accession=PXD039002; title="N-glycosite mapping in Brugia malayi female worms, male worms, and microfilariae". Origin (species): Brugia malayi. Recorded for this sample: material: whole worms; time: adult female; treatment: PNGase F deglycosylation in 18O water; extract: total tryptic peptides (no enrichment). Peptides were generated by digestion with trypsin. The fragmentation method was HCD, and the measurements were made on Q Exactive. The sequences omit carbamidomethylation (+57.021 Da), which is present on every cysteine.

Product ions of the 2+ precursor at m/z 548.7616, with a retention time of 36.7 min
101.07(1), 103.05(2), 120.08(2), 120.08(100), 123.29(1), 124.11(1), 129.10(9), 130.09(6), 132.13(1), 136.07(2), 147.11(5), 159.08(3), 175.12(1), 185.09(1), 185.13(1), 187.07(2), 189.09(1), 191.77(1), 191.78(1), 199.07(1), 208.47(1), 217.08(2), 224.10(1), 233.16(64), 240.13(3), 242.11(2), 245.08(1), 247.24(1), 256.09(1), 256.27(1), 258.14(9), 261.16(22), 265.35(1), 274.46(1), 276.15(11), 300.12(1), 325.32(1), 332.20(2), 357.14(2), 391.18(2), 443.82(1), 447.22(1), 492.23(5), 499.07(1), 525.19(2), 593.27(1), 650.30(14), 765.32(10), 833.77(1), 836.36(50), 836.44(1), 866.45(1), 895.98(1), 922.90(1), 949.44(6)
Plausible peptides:
1) FLADGTTDEK (confidence 0.99)
PTMs: none
Elemental formula: C47H73N11O19
Precursor error: +0.2 ppm
Bond coverage: 9 of 9
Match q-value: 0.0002
Peaks accounted for:
imm. F 120.08
a2 233.16
y8 836.36
b2 261.16
y6 650.30
y2 276.15
y7 765.32
y2-18 258.14
y1-18 129.10
y9 949.44
y1-17 130.09
y1 147.11
y4 492.23
internal GT 159.08
internal TD 217.08
internal AD 187.07
b3 332.20
y3 391.18
internal LA 185.13
b4 447.22
y5 593.27
internal TD-18 199.07
internal TD-28 189.09
internal DE 245.08